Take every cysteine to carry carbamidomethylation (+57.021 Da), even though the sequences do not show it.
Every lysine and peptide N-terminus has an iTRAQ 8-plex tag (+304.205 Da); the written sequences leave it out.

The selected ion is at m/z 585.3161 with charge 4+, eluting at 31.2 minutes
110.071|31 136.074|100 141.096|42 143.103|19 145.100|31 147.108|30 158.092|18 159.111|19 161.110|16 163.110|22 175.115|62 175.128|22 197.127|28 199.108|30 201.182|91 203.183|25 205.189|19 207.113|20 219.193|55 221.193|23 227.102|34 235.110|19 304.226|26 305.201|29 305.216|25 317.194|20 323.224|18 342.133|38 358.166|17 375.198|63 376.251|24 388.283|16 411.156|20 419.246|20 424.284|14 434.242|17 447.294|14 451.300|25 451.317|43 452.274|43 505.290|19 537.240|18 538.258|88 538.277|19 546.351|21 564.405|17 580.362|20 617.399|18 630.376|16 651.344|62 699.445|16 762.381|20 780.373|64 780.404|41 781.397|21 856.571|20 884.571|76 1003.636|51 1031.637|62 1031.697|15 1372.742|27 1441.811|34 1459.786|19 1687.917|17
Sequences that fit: {"FKFPEN[Deamidated]SVELYAER": "90%", "FKFPENSVELYAER via the M+1 peak": "5%"}
Precursor mass error: -4.8 ppm; Share of listed intensity explained: 41%; Bonds covered: 10 of 13; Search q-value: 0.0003; Neutral mass: 2337.235 Da
Fragment matches (first sequence): 136.074 Y immonium | 158.092 y1-NH3 | 175.115 y1 | 358.166 y3-NH3 | 375.198 y3 | 424.284 a1 | 452.274 b1 | 538.258 y4 | 651.344 y5 | 762.381 y6-H2O | 780.404 y6 | 856.571 a2 | 884.571 b2 | 1003.636 a3 | 1031.637 b3 | 1372.742 b6 | 1441.811 b7-H2O | 1459.786 b7 | 1687.917 b9

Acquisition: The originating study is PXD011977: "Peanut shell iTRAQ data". Taxonomy: Arachis hypogaea. Conditions of this sample: run type: fraction series; material: shell; extract: high-pH reversed-phase peptide fraction; itraq channels: mixed treatment conditions. Digestion: trypsin. Instrument | TripleTOF 5600.